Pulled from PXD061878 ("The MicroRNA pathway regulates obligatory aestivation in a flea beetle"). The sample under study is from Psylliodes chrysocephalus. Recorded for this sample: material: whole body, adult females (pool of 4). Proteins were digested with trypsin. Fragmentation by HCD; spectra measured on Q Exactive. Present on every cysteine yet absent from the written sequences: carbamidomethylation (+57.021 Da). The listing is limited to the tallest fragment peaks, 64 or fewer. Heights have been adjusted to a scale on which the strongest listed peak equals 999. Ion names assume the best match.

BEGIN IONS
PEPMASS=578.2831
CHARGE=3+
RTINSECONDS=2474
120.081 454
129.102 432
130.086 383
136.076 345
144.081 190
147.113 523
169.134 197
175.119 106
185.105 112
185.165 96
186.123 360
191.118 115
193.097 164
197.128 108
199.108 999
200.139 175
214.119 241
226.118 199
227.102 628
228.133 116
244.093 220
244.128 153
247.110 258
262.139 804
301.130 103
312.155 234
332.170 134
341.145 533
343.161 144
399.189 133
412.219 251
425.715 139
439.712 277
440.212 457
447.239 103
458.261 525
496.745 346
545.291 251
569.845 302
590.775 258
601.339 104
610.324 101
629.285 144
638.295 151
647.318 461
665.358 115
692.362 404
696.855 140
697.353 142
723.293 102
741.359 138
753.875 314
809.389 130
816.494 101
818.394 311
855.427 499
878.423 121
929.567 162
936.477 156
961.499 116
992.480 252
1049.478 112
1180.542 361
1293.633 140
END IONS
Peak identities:
* 199.11 = a2
* 262.14 = y2
* 227.10 = b2
* 341.15 = b3
* 458.26 = y4
* 147.11 = y1
* 855.43 = y7
* 647.32 = y11 2+
* 440.21 = b4
* 120.08 = immonium F
* 129.10 = y1-H2O
* 692.36 = y6
* 130.09 = y1-NH3
* 1180.54 = y10
* 186.12 = int NV-CO
* 496.75 = y8 2+
* 136.08 = immonium Y
* 753.88 = y13 2+
* 818.39 = y14 2+
* 439.71 = b8 2+
* 590.78 = y10 2+
* 992.48 = y8
* 545.29 = y5
* 412.22 = a4
* 214.12 = int NV
* 312.16 = int PVD
* 244.09 = int EN
* 169.13 = int PV-CO
* 244.13 = y2-H2O
* 638.30 = b11 2+
* 629.29 = b11-H2O 2+
* 343.16 = int ENV
* 697.35 = y12 2+ M+1
* 696.86 = y12 2+
* 1293.63 = y11
* 741.36 = b7
* 399.19 = int SPVD
* 809.39 = y14-H2O 2+
* 878.42 = b8
* 197.13 = int PV
* 301.13 = int HY
* 610.32 = b6
Peptide: PENVIGMHYFSPVDK (99%)
Modified residues: none
Calculated mass: 1731.8290 Da
Precursor mass error: -0.9 ppm
Matched intensity: 81%
Bonds covered: 13 of 14